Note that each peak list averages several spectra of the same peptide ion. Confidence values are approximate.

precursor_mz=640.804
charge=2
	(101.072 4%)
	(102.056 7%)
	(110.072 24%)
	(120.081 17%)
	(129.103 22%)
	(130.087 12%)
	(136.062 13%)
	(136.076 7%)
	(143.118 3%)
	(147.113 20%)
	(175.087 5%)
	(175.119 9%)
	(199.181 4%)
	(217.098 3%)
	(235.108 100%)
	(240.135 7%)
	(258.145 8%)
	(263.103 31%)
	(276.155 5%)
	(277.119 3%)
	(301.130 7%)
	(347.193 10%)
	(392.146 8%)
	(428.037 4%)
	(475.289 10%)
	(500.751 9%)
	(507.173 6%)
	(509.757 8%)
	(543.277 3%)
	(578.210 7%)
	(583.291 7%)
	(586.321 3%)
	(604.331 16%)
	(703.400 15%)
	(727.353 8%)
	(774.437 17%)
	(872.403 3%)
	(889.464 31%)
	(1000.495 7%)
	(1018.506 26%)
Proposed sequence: DFEDAVEKAEK, very high
Formula: C55H85N13O22
Calculated mass: 1279.5932 Da
Share of listed intensity explained: 80%
Backbone bonds with an ion: 10 of 10
From protein: Bifunctional aldehyde-alcohol dehydrogenase AdhE (adhE, P0A9Q7)
Organism: Escherichia coli
Stretches of unproven order: none
Ions assigned:
147.113	y1
276.155	y2
347.193	y3
475.289	y4
604.331	y5
703.400	y6
774.437	y7
889.464	y8
1018.506	y9
509.757	y9++
583.291	y10++
263.103	b2
392.146	b3
507.173	b4
578.210	b5
129.103	y1-H2O
130.087	y1-NH3
258.145	y2-H2O
586.321	y5-H2O
1000.495	y9-H2O
500.751	y9-H2O++
235.108	a2
277.119	int. FE
102.056	imm. E
120.081	imm. F

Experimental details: Species of origin: Escherichia coli. Peptides were fragmented with HCD.